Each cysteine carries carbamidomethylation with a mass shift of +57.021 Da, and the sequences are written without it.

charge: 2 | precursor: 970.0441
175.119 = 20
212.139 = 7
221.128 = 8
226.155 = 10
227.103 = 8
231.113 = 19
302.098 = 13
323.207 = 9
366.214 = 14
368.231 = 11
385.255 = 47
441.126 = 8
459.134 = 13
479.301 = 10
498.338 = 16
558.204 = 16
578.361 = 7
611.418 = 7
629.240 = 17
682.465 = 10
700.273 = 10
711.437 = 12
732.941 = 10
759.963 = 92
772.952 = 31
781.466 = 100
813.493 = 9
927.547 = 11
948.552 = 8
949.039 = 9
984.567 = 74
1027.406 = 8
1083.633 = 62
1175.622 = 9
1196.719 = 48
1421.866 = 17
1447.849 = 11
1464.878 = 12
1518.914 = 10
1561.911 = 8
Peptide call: FTEPPK(carb)LVGNMALLPLR
Assignment confidence: 0.90
Modifications: carbamylation on K6
Molecular formula: C89H147N23O23S
Calculated monoisotopic mass: 1938.0761 Da
Matched intensity: 66%
Protein's organism: Dreissena polymorpha
Order taken from the database: F1-E3, P5-K6, P15-L16
Marked peaks:
ion	m/z
y(14)(2+)	781.466
y(9)	984.567
y(10)	1083.633
y(11)	1196.719
y(3)	385.255
y(14)-NH3(2+)	772.952
y(1)	175.119
b(2)-H2O	231.113
y(4)	498.338
int PPK(carb)	366.214
y(13)	1464.878
y(13)-NH3	1447.849
y(3)-NH3	368.231
y(8)	927.547
y(13)(2+)	732.941
int PPK(carb)L	479.301
y(6)	682.465
y(7)	813.493
int EP	227.103
y(14)	1561.911
a(2)	221.128
y(5)	611.418

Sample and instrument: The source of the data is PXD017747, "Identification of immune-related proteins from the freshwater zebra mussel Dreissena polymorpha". The material is from Dreissena polymorpha. Digestion enzyme: trypsin. Source instrument: Q Exactive HF.